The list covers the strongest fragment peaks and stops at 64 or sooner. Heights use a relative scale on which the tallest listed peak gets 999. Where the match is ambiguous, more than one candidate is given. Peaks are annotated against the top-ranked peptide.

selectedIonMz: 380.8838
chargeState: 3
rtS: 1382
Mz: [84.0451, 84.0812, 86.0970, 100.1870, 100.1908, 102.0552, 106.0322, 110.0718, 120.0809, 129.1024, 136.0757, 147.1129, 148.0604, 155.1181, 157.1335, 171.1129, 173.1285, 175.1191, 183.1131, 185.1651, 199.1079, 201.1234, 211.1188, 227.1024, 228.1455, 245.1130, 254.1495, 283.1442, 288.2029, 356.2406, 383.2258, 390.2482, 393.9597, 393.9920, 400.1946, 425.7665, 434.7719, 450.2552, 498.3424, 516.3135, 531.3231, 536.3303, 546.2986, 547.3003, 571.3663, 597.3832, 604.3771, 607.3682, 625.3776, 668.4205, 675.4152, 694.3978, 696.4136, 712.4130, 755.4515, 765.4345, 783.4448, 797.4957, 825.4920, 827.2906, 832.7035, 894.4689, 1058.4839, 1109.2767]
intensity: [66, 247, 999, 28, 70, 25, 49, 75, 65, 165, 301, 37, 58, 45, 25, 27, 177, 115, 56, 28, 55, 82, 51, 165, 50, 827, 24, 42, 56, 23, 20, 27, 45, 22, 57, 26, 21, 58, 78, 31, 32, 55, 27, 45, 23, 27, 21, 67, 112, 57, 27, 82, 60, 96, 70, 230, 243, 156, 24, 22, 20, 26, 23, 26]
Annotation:
mz,ion
148.06,y1
245.11,y2
228.15,b2
356.24,b3
625.38,b6
712.41,b7
825.49,b8
227.10,y2-H2O
211.12,b2-NH3
536.33,b5-H2O
607.37,b6-H2O
694.40,b7-H2O
597.38,a6
797.50,a8
171.11,int PT-CO
173.13,int SL-CO
183.11,int SL-H2O
199.11,int PT
201.12,int SL
84.05,imm(E-H2O)
84.08,imm(K-NH3)
86.10,imm(L/I)
102.06,imm(E)
Proposed sequence: ARKPTASLAPE
Conf.: 0.99
PTMs: none
Formula: C49H85N15O16
Monoisotopic mass: 1139.6299 Da
Precursor error: -0.3 ppm
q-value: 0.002
Observed mass: 1139.630 Da
Order taken from the database: A1-R2, P4-A6

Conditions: Material from Schistosoma mansoni was analysed. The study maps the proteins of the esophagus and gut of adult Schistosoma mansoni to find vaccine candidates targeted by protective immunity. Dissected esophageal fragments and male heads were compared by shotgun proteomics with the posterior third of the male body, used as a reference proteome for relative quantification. Conditions of this sample: material: esophageal fragment; time: adult, 45 days after mouse infection. Proteolysis: trypsin.